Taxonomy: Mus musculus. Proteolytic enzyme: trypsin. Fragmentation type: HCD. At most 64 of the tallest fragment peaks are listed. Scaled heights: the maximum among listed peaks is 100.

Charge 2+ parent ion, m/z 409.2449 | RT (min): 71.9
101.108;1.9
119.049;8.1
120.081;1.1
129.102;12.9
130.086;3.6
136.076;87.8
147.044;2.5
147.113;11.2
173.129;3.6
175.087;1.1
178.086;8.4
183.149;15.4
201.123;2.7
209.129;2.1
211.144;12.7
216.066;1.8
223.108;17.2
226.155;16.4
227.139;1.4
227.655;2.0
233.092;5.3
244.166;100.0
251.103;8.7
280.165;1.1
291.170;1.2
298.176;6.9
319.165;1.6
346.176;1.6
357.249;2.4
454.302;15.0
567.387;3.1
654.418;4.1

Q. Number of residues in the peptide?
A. It contains 7 residues.

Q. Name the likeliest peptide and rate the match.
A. YSIPIPK (prob. 0.99)

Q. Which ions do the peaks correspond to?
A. 101.108 imm K, 129.102 y1-H2O, 130.086 y1-NH3, 136.076 imm Y, 147.113 y1, 173.129 int SI-CO, 183.149 int IP-CO, 201.123 int SI, 211.144 int IP, 223.108 a2, 226.155 y2-H2O, 227.139 y2-NH3, 227.655 y4 2+, 233.092 b2-H2O, 244.166 y2, 251.103 b2, 280.165 int SIP-H2O, 298.176 int SIP, 346.176 b3-H2O, 357.249 y3, 454.302 y4, 567.387 y5, 654.418 y6

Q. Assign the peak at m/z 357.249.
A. For m/z 357.249, the assignment is y3: the last 3 residues (IPK), charge 1+.

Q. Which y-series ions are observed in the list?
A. y1, y2, y3, y4, y5 and y6.

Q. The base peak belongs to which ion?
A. The ion observed at m/z 244.166 is y2. It represents the last 2 residues (PK), charge 1+.